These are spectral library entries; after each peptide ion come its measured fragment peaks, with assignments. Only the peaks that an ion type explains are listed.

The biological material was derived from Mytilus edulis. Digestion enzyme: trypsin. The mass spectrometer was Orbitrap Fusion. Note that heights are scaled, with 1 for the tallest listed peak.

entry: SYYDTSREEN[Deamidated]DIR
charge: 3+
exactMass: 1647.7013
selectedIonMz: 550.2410
peakList:
  223.109: 1.000  # a2
  288.204: 0.993  # y2
  699.815: 0.387  # y11²⁺
  136.076: 0.275  # Y immonium
  560.769: 0.117  # y9²⁺
  251.104: 0.114  # b2
  175.119: 0.103  # y1
  618.287: 0.101  # y10²⁺
  403.233: 0.071  # y3
  518.257: 0.045  # y4
Confidence in the match: confident, 98%

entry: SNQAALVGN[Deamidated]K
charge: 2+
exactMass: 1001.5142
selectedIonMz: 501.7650
peakList:
  319.163: 1.000  # y3
  673.392: 0.833  # y7
  418.232: 0.791  # y4
  602.354: 0.776  # y6
  202.083: 0.593  # b2
  531.316: 0.521  # y5
  801.451: 0.361  # y8
  101.071: 0.352  # Q immonium
  129.103: 0.341  # y1-H2O
  147.113: 0.331  # y1
  784.424: 0.304  # y8-NH3
  313.115: 0.285  # b3-NH3
  185.057: 0.257  # b2-NH3
  262.142: 0.162  # y2
  330.140: 0.151  # b3
  256.165: 0.141  # internal AAL
Confidence in the match: confident, 99%

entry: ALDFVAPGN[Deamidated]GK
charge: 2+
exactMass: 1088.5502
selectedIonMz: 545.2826
peakList:
  473.239: 1.000  # y5
  157.134: 0.634  # a2
  300.157: 0.481  # b3
  643.346: 0.361  # y7
  185.130: 0.298  # b2
  905.446: 0.221  # y9
  433.209: 0.133  # internal DFVA
  319.164: 0.123  # y3
  129.102: 0.093  # y1-H2O
Confidence in the match: fairly confident, 90%